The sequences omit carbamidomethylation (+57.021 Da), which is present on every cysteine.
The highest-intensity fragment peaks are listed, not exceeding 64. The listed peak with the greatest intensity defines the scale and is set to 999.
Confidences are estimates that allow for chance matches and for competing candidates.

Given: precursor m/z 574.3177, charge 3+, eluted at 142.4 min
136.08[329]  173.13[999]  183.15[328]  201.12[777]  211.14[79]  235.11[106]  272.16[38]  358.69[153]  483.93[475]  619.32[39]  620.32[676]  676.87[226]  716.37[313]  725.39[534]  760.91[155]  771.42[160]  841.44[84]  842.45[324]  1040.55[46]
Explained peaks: y7 at 841.44, y9 at 1040.55, y11^2+ at 620.32, y12^2+ at 676.87, y13^2+ at 725.39, y13^3+ at 483.93, y14^2+ at 760.91, b2 at 201.12, b3 at 272.16, a2 at 173.13, int. PI-CO at 183.15, int. PI at 211.14
Top candidate: SLAPIAQAQHELSISR (good)
Elemental formula: C74H125N23O24; Calculated monoisotopic mass: 1719.9268 Da; Matched intensity: 76%; Residues whose order the peaks leave open: S1-L2, A6-Q7, A8-Q9, H10-R16

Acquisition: Species sampled: Pseudomonas putida KT2440. Conditions of this sample: strain: PaW85 (KT2440 isogenic); material: whole cells; genotype: wild type; medium: M9 glucose + casamino acids; time: mid-log phase. Protein digestion was performed with trypsin. Data were collected on LTQ Orbitrap XL.